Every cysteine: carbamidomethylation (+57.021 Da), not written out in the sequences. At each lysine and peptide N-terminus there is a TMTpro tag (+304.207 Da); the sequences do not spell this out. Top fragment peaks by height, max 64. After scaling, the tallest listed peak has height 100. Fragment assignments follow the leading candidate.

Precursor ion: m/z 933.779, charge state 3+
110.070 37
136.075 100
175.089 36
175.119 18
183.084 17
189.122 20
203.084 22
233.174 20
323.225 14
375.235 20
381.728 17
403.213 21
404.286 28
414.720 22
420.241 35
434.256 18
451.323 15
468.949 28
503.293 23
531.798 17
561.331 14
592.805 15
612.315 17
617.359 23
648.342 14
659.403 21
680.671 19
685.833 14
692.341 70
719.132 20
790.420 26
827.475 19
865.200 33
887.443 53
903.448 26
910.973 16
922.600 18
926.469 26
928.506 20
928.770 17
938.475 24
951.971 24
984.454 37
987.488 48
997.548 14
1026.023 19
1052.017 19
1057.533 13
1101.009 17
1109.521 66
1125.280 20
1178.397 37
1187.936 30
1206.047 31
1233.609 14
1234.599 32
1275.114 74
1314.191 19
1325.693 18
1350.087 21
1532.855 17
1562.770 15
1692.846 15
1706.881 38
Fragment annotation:
136.08  imm Y
189.12  y2
434.26  b1
659.40  int. PEK
692.34  b3
887.44  b9 2+
951.97  b10 2+
984.45  b5
987.49  b11 2+
1052.02  b12 2+
1101.01  b13-NH3 2+
1109.52  b13 2+
Match: EEEYEPEKMEAEDYVMAV, probability 99%
Mods: only the fixed ones | Molecular formula: C110[13C]14H189N21[15N]4O43S2 | Calculated monoisotopic mass: 2798.3164 Da | Share of listed intensity explained: 29% | Bonds covered: 9 of 17 | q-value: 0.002 | Precursor neutral mass: 2798.315 Da | Termini: one end was not made by the enzyme | Residues the ladder does not order: Y4-E5, P6-M9, Y14-M16, A17-V18

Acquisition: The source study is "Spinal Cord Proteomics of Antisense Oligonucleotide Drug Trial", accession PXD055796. The sample was taken from Homo sapiens. Sample details: run type: fraction series; material: spinal cord tissue; extract: high-pH reversed-phase peptide fraction; fraction: 24. Enzymatic digestion was performed using trypsin. The peptide ions were fragmented by HCD; the mass spectrometer was Orbitrap Astral.